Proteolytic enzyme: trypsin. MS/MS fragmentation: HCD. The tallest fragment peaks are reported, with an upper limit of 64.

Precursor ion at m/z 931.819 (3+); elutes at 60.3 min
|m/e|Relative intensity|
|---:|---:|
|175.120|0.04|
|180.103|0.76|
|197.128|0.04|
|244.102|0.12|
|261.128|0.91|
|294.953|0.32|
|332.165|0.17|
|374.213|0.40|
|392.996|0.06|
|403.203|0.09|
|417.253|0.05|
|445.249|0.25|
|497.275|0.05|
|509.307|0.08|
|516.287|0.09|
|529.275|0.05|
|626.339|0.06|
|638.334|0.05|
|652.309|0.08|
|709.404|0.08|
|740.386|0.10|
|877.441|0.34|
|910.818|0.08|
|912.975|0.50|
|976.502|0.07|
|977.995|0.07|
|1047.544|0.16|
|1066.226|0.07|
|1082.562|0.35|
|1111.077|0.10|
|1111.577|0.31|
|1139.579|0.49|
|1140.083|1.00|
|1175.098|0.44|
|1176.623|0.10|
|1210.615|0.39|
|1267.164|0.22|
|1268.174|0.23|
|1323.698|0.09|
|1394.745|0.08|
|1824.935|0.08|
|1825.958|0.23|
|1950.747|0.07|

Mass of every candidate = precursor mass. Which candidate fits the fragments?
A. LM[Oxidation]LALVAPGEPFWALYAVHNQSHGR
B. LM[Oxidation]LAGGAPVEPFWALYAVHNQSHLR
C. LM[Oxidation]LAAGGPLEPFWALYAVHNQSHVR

Choice C (LM[Oxidation]LAAGGPLEPFWALYAVHNQSHVR).

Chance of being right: 99%
Ion assignments: 175.120 y1; 626.339 y5; 740.386 y6; 877.441 y7; 976.502 y8; 1047.544 y9; 1210.615 y10; 1323.698 y11; 1394.745 y12; 1824.935 y15; 912.975 y15^2; 1082.562 y18^2; 1111.077 y19^2; 1139.579 y20^2; 1175.098 y21^2; 1267.164 y23^2; 261.128 b2; 374.213 b3; 445.249 b4; 516.287 b5; 197.128 b2-64; 509.307 b6-64; 1140.083 b21-17^2; 417.253 a4; 332.165 int(M[Oxidation]LA); 403.203 int(M[Oxidation]LAA)